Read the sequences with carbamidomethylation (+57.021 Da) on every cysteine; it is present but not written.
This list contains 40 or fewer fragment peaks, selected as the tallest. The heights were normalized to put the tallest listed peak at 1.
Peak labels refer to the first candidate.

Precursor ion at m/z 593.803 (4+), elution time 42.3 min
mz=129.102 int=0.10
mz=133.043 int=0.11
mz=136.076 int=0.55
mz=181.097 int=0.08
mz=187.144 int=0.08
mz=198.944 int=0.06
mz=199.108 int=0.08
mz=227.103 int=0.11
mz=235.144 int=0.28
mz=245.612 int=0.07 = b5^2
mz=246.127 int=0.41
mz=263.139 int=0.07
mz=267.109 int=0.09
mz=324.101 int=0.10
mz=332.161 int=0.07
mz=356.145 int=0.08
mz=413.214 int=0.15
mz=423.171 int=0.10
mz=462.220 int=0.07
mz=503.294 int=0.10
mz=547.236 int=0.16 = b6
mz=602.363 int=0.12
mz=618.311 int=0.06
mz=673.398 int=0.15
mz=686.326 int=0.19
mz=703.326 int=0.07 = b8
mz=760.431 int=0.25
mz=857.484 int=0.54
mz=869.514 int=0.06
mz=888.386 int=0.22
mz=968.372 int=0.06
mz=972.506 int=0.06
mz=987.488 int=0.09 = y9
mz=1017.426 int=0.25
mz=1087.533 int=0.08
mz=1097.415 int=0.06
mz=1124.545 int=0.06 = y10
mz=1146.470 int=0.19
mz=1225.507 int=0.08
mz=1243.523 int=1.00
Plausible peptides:
- HGTGHGVGFVLSVHEGPQSISNR	tentative
Observed mass: 2371.183 Da

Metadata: The proteins were cleaved with trypsin. Acquired on Q Exactive.